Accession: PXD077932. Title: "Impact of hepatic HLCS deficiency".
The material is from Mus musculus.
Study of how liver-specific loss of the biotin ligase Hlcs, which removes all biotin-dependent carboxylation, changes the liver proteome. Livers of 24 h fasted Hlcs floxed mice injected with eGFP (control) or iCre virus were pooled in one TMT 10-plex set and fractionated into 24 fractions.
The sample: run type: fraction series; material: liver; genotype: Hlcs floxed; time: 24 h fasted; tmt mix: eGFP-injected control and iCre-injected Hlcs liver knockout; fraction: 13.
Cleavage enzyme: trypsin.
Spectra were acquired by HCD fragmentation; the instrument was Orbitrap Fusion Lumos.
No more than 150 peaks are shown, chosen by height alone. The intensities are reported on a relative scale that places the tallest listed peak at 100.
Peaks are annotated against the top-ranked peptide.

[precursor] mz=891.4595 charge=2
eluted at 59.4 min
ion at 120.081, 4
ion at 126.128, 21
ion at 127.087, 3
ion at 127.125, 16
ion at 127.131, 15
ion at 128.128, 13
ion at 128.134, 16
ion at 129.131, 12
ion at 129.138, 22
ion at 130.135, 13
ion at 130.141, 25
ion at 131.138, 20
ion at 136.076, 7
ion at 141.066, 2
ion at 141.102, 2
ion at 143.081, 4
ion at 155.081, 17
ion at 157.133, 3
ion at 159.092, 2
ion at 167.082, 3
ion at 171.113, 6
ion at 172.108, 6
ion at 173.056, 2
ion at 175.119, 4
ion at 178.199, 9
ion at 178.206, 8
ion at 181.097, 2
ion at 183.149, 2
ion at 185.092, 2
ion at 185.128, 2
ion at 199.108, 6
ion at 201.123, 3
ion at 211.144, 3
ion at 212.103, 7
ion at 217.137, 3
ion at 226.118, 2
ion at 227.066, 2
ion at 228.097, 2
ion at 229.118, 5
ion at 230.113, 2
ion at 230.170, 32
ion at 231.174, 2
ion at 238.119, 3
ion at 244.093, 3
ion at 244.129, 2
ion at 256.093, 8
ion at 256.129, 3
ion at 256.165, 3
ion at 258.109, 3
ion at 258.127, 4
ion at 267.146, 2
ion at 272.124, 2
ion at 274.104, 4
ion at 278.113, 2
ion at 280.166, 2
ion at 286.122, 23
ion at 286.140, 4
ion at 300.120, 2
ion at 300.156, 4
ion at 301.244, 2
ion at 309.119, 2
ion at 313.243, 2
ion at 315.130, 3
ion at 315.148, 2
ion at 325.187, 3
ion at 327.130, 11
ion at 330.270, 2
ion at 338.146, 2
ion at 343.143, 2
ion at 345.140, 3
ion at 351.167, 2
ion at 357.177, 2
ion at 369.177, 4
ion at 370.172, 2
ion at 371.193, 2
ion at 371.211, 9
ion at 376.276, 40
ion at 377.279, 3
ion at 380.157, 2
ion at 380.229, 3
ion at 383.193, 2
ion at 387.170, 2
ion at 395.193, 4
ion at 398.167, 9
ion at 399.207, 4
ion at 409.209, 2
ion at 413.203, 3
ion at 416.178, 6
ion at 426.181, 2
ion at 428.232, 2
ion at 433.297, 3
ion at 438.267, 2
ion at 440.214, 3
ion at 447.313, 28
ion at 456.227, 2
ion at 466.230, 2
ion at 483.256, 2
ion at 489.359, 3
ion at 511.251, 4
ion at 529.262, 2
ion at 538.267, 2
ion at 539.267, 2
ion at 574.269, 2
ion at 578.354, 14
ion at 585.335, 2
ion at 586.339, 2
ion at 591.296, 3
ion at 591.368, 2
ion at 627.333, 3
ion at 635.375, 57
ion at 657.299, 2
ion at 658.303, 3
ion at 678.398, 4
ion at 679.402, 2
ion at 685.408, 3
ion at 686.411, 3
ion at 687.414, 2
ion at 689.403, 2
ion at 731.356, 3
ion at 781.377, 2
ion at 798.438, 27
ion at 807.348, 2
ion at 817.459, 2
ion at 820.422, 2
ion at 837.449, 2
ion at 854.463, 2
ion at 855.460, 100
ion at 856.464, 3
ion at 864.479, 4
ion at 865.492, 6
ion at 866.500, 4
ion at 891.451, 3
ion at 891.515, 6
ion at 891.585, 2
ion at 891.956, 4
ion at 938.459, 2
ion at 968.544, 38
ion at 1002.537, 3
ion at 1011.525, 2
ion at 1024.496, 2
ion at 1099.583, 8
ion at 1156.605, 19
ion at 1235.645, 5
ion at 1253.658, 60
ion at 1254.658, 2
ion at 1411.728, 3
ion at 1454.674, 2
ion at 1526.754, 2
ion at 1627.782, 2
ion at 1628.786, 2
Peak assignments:
855.460 y6
1253.658 y10
635.375 y4
376.276 y1
968.544 y7
230.170 cleaved tag
447.313 y2
798.438 y5
130.141 tag reporter
286.122 internal-PGM
129.138 tag reporter
126.128 tag reporter
131.138 tag reporter
1156.605 y9
155.081 internal-PG
127.125 tag reporter
128.134 tag reporter
127.131 tag reporter
578.354 y3
130.135 tag reporter
128.128 tag reporter
129.131 tag reporter
1099.583 y8
256.093 internal-DGT-18
136.076 imm Y
199.108 internal-TP
171.113 internal-IG
229.118 internal-LD
399.207 internal-PGMI
143.081 b2
286.140 internal-LDG
300.156 internal-ALD
511.251 b6-18
274.104 internal-DGT
157.133 internal-AL-28
377.279 y1 M+1
201.123 internal-LD-28
238.119 internal-GTP-18
256.129 internal-GTP
1411.728 y12
856.464 y6 M+1
627.333 y10^2
127.087 internal-PG-28
256.165 b3
456.227 internal-PGMIG
371.193 b4
185.128 internal-AL
181.097 internal-TP-18
1254.658 y10 M+1
278.113 internal-GYG
357.177 internal-ALDG
529.262 b6
820.422 y14^2
231.174 cleaved tag M+1
173.056 internal-DG
1526.754 y13
387.170 internal-TPGM
ID: AALDGTPGMIGYGMAK(+229.16)
Confidence: firm
Modifications: a TMT 6/10/11-plex tag on K16 | Elemental formula: C75[13C]4H129N18[15N]O23S2 | Share of listed intensity explained: 73% | Bonds covered: 13 of 15 | Protein: Dihydropteridine reductase (Qdpr, Q8BVI4) | Organism: Mus musculus | Neutral mass: 1780.904 Da | Residues whose order the peaks leave open: G5-T6